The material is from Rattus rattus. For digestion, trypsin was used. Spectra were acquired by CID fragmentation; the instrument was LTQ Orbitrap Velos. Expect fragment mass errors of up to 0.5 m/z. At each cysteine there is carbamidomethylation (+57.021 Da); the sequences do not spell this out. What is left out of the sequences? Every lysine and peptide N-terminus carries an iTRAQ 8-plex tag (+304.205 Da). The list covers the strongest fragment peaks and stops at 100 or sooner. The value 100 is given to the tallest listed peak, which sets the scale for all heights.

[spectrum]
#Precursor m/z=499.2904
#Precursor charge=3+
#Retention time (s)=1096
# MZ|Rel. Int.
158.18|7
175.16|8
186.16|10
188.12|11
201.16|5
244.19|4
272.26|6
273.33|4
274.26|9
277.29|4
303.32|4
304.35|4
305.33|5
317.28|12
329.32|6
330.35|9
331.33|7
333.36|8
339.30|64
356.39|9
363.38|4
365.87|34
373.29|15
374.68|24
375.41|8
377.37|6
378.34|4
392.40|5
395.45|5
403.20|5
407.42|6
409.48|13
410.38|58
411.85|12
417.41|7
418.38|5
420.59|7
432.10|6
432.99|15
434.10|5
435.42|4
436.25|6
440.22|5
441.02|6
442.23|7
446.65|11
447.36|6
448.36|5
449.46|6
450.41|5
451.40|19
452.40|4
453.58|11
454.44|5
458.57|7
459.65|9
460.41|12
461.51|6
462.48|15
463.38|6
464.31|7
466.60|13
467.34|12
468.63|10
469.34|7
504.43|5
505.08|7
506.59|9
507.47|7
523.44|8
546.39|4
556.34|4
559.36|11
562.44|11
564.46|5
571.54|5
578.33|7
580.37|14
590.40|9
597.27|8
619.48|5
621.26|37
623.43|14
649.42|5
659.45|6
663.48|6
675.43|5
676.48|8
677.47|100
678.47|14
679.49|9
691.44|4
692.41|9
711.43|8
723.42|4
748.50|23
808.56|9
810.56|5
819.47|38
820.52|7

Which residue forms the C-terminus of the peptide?
That is lysine (K).

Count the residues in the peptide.
Residue count: 9.

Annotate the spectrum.
451.40 → y1
580.37 → y2
590.40 → b3
339.30 → b4^2
365.87 → b5-H2O^2 or y4-H2O^2
374.68 → b5^2 or y4^2
410.38 → b6^2 or y5^2
562.44 → a3 or y2-H2O
677.47 → y3 or b4
748.50 → y4 or b5
819.47 → b6 or y5
452.40 → y1 M+1

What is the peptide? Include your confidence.
1) DVASAAPEK - very high